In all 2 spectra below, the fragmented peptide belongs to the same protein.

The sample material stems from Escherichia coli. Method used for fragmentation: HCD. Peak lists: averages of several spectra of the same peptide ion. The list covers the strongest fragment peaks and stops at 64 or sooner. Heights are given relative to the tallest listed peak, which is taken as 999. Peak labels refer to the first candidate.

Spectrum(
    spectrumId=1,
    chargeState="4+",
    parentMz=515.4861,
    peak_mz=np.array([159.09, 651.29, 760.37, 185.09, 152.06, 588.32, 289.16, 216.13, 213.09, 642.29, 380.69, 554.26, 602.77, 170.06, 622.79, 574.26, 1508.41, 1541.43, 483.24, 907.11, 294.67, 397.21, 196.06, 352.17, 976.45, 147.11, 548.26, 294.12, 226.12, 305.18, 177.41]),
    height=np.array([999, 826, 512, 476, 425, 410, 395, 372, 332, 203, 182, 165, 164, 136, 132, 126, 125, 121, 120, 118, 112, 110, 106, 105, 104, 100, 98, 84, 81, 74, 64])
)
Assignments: y3 = 289.16; y6 = 588.32; y6 2+ = 294.67; y7 2+ = 352.17; y8 = 760.37; y8 2+ = 380.69; y10 = 976.45; y12 2+ = 574.26; y13 2+ = 602.77; y14 2+ = 651.29; y18 3+ = 554.26; b2 = 213.09; y14-H2O 2+ = 642.29; a2 = 185.09; int. SK = 216.13; W immonium = 159.09
Assignment: DPWGSSKPGGNSEGN(deam)GNKGGR - near certain, 99%

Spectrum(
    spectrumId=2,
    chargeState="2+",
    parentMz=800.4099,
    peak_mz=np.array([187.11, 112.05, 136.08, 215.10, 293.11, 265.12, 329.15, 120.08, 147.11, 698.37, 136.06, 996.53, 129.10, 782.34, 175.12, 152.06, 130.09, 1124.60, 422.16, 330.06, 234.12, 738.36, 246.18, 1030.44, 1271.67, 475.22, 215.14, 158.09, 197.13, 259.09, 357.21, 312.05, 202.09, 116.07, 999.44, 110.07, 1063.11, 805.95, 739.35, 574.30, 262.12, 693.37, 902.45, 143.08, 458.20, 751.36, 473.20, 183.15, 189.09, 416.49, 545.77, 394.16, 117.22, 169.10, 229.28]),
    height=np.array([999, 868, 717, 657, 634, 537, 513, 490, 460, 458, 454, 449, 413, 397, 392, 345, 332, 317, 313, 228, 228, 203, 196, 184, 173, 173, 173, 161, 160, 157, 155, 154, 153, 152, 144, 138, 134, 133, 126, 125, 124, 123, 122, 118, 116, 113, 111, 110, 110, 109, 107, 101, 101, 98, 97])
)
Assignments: y1 = 147.11; y2 = 246.18; y6 = 698.37; y10 = 1124.60; y11 = 1271.67; b2 = 215.10; b3 = 329.15; b8 = 902.45; y1-H2O = 129.10; y1-NH3 = 130.09; y3-H2O = 357.21; b4-H2O = 458.20; a2 = 187.11; F immonium = 120.08
Assignment: DVNFQAARPPEEVK - near certain, 99%

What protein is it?
Modulator of FtsH protease HflK (hflK, P0ABC7).

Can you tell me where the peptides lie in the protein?
DPWGSSKPGGNSEGNGNKGGR (14-34), DVNFQAARPPEEVK (235-248).

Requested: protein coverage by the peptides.
35 out of 419 residues (8%).